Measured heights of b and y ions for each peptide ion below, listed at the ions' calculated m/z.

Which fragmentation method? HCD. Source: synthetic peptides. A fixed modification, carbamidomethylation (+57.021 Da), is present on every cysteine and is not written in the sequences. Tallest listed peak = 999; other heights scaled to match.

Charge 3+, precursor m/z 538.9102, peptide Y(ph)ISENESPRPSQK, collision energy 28
147.113;10 (y_1)
357.121;40 (b_2)
400.225;20 (y_7(2+))
444.153;20 (b_3)
459.256;20 (y_4)
464.746;10 (y_8(2+))
521.767;110 (y_9(2+))
586.289;70 (y_10(2+))
629.805;999 (y_11(2+))
686.347;50 (y_12(2+))
712.410;50 (y_6)
799.442;50 (y_7)
928.485;20 (y_8)
1042.528;30 (y_9)

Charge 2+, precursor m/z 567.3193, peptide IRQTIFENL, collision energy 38
132.102;230 (y_1)
246.145;230 (y_2)
250.153;40 (b_4(2+))
270.192;170 (b_2)
306.695;10 (b_5(2+))
398.251;80 (b_3)
499.299;579 (b_4)
612.383;999 (b_5)
759.451;629 (b_6)
888.494;619 (b_7)
1002.537;190 (b_8)
1020.547;20 (y_8)

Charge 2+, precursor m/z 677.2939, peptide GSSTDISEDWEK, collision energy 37
145.061;240 (b_2)
147.113;220 (y_1)
232.093;30 (b_3)
276.155;270 (y_2)
448.167;50 (b_5)
462.235;529 (y_3)
577.262;350 (y_4)
706.304;210 (y_5)
793.336;999 (y_6)
906.420;360 (y_7)
1021.447;310 (y_8)
1122.495;100 (y_9)
1209.527;40 (y_10)

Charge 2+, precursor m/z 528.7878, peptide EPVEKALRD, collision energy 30
134.045;20 (y_1)
227.103;120 (b_2)
290.146;150 (y_2)
301.685;60 (y_5(2+))
326.171;50 (b_3)
366.206;140 (y_6(2+))
403.230;270 (y_3)
415.740;290 (y_7(2+))
462.269;420 (b_8(2+))
464.267;869 (y_8(2+))
474.267;999 (y_4)
602.362;629 (y_5)
654.346;10 (b_6)
731.405;519 (y_6)
830.473;250 (y_7)
927.526;10 (y_8)

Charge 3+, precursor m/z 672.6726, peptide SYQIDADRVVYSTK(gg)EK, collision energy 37
147.113;290 (y_1)
251.103;529 (b_2)
276.155;360 (y_2)
379.161;340 (b_3)
492.245;20 (b_4)
518.293;400 (y_3)
612.341;280 (y_9(2+))
619.341;290 (y_4)
669.854;80 (y_10(2+))
699.338;90 (b_12(2+))
705.373;659 (y_11(2+))
706.373;539 (y_5)
762.886;999 (y_12(2+))
819.428;939 (y_13(2+))
869.436;500 (y_6)
883.458;509 (y_14(2+))
949.437;80 (b_8)
968.505;140 (y_7)
1048.506;50 (b_9)
1067.573;60 (y_8)
1147.574;80 (b_10)
1223.674;30 (y_9)
1524.765;50 (y_12)

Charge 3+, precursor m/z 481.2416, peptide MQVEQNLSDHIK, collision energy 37
147.113;869 (y_1)
260.106;999 (b_2)
260.197;260 (y_2)
356.703;40 (y_6(2+))
359.175;360 (b_3)
397.256;450 (y_3)
488.217;200 (b_4)
512.283;200 (y_4)
599.315;949 (y_5)
616.276;60 (b_5)
712.399;260 (y_6)
730.319;60 (b_6)
826.442;200 (y_7)
954.500;60 (y_8)
1083.543;80 (y_9)

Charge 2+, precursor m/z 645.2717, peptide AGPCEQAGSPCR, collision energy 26
175.119;20 (y_1)
386.149;20 (b_4)
432.202;220 (y_3)
515.192;80 (b_5)
519.234;50 (y_4)
576.256;220 (y_5)
581.242;999 (y_10(2+))
609.753;160 (y_11(2+))
643.250;80 (b_6)
647.293;230 (y_6)
714.288;20 (b_7)
775.352;190 (y_7)
858.341;20 (b_9)
904.394;150 (y_8)
1064.425;60 (y_9)

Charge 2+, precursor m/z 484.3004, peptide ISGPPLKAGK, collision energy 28
147.113;60 (y_1)
201.123;270 (b_2)
204.134;60 (y_2)
258.145;40 (b_3)
275.171;70 (y_3)
307.205;30 (y_6(2+))
355.198;10 (b_4)
355.732;509 (y_7(2+))
384.242;859 (y_8(2+))
403.266;60 (y_4)
427.758;999 (y_9(2+))
452.250;30 (b_5)
516.350;40 (y_5)
565.334;30 (b_6)
613.403;579 (y_6)
693.429;20 (b_7)
710.456;320 (y_7)
764.466;30 (b_8)
767.477;759 (y_8)
821.488;40 (b_9)
854.509;909 (y_9)

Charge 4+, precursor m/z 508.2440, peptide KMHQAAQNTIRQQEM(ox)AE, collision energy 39
148.060;999 (y_1)
199.104;60 (b_3(2+))
219.098;300 (y_2)
260.143;50 (b_2)
263.134;60 (b_4(2+))
298.652;160 (b_5(2+))
334.171;240 (b_6(2+))
375.194;40 (b_10(3+))
397.202;170 (b_3)
398.200;240 (b_7(2+))
455.222;180 (b_8(2+))
469.914;60 (b_12(3+))
505.745;100 (b_9(2+))
512.600;60 (b_13(3+))
525.260;100 (b_4)
596.297;140 (b_5)
640.338;100 (b_11(2+))
667.334;170 (b_6)
704.367;150 (b_12(2+))
768.397;210 (b_13(2+))
795.393;70 (b_7)
832.918;180 (b_14(2+))

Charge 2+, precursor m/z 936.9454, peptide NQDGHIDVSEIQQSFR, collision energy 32
175.119;90 (y_1)
243.109;90 (b_2)
322.187;40 (y_2)
358.136;40 (b_3)
409.219;80 (y_3)
415.157;40 (b_4)
537.278;110 (y_4)
552.216;460 (b_5)
729.870;150 (y_12(2+))
758.381;100 (y_13(2+))
778.421;140 (y_6)
780.327;190 (b_7)
815.895;120 (y_14(2+))
879.396;130 (b_8)
879.924;20 (y_15(2+))
907.463;150 (y_7)
966.428;30 (b_9)
994.495;569 (y_8)
1093.564;380 (y_9)
1095.470;40 (b_10)
1208.591;999 (y_10)
1321.675;589 (y_11)
1336.613;30 (b_12)
1458.734;80 (y_12)
1464.671;20 (b_13)
1515.755;90 (y_13)
1630.782;90 (y_14)

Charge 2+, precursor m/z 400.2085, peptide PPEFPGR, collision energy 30
175.119;240 (y_1)
195.113;50 (b_2)
232.140;20 (y_2)
324.155;30 (b_3)
329.193;250 (y_3)
351.682;719 (y_6(2+))
471.224;30 (b_4)
476.262;579 (y_4)
605.304;400 (y_5)
702.357;999 (y_6)

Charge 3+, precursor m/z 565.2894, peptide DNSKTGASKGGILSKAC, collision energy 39
179.048;999 (y_1)
230.077;420 (b_2)
250.086;450 (y_2)
317.109;70 (b_3)
378.181;280 (y_3)
465.213;320 (y_4)
467.263;50 (y_9(2+))
473.733;10 (b_10(2+))
510.779;20 (y_10(2+))
546.252;40 (b_5)
574.808;40 (y_12(2+))
578.297;190 (y_5)
603.273;20 (b_6)
625.332;70 (y_13(2+))
674.310;20 (b_7)
689.380;20 (y_14(2+))
691.381;20 (y_6)
732.896;10 (y_15(2+))
748.402;40 (y_7)
761.342;20 (b_8)
805.424;100 (y_8)
933.519;20 (y_9)
1020.551;10 (y_10)